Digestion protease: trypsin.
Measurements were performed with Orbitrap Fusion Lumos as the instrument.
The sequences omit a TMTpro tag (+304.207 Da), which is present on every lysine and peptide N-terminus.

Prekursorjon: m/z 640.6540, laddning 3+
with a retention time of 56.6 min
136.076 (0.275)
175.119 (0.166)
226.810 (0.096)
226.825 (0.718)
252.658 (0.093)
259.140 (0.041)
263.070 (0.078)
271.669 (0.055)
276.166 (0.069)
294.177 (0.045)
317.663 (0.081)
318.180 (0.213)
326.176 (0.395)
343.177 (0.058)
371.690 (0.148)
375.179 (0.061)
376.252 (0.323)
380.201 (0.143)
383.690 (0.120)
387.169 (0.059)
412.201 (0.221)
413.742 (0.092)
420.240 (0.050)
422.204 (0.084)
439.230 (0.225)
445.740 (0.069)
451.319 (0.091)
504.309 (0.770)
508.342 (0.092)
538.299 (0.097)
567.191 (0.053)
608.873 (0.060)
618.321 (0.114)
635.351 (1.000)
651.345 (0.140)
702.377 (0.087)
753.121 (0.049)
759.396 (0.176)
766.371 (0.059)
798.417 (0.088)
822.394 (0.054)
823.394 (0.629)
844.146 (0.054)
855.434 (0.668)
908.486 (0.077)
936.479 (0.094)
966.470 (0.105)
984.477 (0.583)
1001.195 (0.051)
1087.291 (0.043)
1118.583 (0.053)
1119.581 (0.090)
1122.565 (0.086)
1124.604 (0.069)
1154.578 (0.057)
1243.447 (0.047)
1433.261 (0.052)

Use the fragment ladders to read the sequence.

The precursor at m/z 640.6540, charge 3+, has a neutral mass of 1918.940 Da.

y ladder as read from the C-terminus, with water plus a proton (19.018) as the base:
y1 175.119: +156.101 = R
y2 276.166: +101.047 = T
y3 439.230: +163.064 = Y
y4 538.299: +99.069 = V
y5 635.351: +97.052 = P
y6 798.417: +163.066 = Y
y7 855.434: +57.017 = G
y8 984.477: +129.043 = E
y10 1154.578: +170.101 = a gap that fits A + V, or G + L/I (order open)
Subtracting the last y ion from MH+: 765.37 = a gap of unknown composition

b ladder, read from the N-terminal end, beginning with a proton (1.007):
b1 376.252: +375.245 = A with the terminal +304.21
b2 504.309: +128.057 = Q
b3 651.345: +147.036 = M(+15.99)
b4 766.371: +115.026 = D
b5 823.394: +57.023 = G
b6 936.479: +113.085 = L/I

The peptide matched here is AQM(+15.99)DGLEGYPVYTR; its mass is calculated as 1918.942 Da. The masses do not tell L from I, so that choice is not read from the ladders.

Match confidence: 99%
Annotated peaks:
* 136.076 = Y immonium
* 175.119 = y1+
* 259.140 = y2-NH3+
* 263.070 = M(+15.99)D internal
* 276.166 = y2+
* 318.180 = y5++
* 376.252 = b1+
* 422.204 = y3-NH3+
* 439.230 = y3+
* 504.309 = b2+
* 538.299 = y4+
* 618.321 = y5-NH3+
* 635.351 = y5+
* 651.345 = b3+
* 702.377 = b4-CH4SO+
* 759.396 = b5-CH4SO+
* 766.371 = b4+
* 798.417 = y6+
* 823.394 = b5+
* 855.434 = y7+
* 908.486 = a6+
* 936.479 = b6+
* 966.470 = y8-H2O+
* 984.477 = y8+
* 1154.578 = y10+